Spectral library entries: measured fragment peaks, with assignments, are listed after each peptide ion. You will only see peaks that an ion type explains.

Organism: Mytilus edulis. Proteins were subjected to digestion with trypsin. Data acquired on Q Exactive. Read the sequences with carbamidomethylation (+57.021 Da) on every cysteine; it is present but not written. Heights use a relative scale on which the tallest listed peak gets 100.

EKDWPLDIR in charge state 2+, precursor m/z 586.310
84.04 12 Imm-E-18
84.08 33 Imm-K-17
86.10 90 Imm-L/I
88.04 5 Imm-D
102.05 5 a1
129.11 3 Imm-R
158.09 5 y1-17
159.09 12 Imm-W
175.12 31 y1
201.12 22 internal LD-28
229.12 18 internal LD
240.13 21 b2-18
271.18 5 y2-17
288.20 100 y2
326.17 9 internal PLD
355.16 12 b3-18
373.17 8 b3
403.23 2 y3
516.31 2 y4
541.24 3 b4-18
596.34 5 y5-17
613.37 56 y5
799.44 29 y6
914.47 23 y7
Certainty: confident

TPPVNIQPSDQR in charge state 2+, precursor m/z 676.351
169.13 14 internal PV-28
171.11 55 a2
175.12 11 y1
197.13 8 internal PV
199.11 22 b2
294.18 8 internal PPV
296.16 9 b3
303.18 71 y2
311.17 15 internal PVN
408.22 9 internal PPVN
552.31 4 internal PVNIQ
577.30 7 y10^2
585.26 4 y5-17
602.29 47 y5
625.83 41 y11^2
712.33 8 y6-18
713.32 10 y6-17
730.35 26 y6
843.43 16 y7
940.45 4 y8-17
957.47 35 y8
1056.54 15 y9
1153.59 100 y10
Certainty: confident